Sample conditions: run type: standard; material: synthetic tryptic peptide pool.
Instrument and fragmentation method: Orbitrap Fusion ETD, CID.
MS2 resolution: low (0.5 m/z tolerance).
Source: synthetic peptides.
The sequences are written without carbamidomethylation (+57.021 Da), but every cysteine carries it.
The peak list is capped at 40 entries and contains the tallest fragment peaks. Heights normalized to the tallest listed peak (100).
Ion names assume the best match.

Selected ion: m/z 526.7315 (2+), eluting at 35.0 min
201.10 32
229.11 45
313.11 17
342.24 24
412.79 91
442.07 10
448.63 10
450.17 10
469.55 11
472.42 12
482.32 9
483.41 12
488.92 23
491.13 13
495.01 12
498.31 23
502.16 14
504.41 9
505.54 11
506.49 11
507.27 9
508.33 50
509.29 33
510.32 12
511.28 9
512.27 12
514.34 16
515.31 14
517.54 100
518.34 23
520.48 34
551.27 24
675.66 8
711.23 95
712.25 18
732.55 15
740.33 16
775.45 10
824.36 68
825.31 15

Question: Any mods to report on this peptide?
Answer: Yes. To be listed: oxidation on M8.

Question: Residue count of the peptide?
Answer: Peptide length = 8 residues.

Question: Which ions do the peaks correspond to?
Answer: 201.10 -> a2; 229.11 -> b2; 313.11 -> y2; 342.24 -> b3; 412.79 -> y6^2+; 450.17 -> y3; 502.16 -> b4; 517.54 -> p-H2O^2+; 551.27 -> y4; 711.23 -> y5; 712.25 -> y5 13C; 740.33 -> b6; 824.36 -> y6; 825.31 -> y6 13C

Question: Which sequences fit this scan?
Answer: DLICTHFM(ox) (almost certain, 99%)

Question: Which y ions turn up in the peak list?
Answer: y2, y3, y4, y5 and y6.

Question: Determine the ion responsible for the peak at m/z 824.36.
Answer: The peak at m/z 824.36 belongs to y6, i.e. the last 6 residues (ICTHFM), charge 1+.

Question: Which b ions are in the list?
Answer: b2, b3, b4 and b6.

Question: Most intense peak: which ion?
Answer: The peak at m/z 517.54 belongs to p-H2O^2+, i.e. the whole peptide after loss of water.